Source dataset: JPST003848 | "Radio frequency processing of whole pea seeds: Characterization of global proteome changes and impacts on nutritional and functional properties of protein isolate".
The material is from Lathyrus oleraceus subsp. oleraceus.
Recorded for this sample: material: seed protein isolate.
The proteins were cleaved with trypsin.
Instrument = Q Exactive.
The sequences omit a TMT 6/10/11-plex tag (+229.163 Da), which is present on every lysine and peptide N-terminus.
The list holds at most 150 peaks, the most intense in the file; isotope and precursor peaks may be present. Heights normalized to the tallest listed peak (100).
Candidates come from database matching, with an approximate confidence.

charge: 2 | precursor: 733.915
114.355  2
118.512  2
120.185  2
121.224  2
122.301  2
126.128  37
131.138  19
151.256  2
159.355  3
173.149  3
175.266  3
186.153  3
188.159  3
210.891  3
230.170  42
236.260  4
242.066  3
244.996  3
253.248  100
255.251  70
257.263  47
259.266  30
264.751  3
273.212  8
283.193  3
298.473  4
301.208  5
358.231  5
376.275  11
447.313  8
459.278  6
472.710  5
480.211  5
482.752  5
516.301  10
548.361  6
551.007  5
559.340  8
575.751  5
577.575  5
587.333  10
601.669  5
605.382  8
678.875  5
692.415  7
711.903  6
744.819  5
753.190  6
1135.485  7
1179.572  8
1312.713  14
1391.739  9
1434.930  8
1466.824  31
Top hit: AGTGASTSGTAK, fairly high
Elemental formula: C55[13C]8H109N15[15N]2O22
Theoretical neutral mass: 1465.8142 Da
Explained intensity: 36%
Bonds covered: 10 of 11
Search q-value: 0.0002
Measured neutral mass: 1465.815 Da
Residues whose order the peaks leave open: S6-T7
Interpreted peaks: y1 at 376.275, y2 at 447.313, y3 at 548.361, y4 at 605.382, y5 at 692.415, b1 at 301.208, b2 at 358.231, b3 at 459.278, b4 at 516.301, b5 at 587.333, a1 at 273.212, a5 at 559.340, precursor at 1466.824, cleaved tag at 230.170, tag reporter at 126.128, tag reporter at 131.138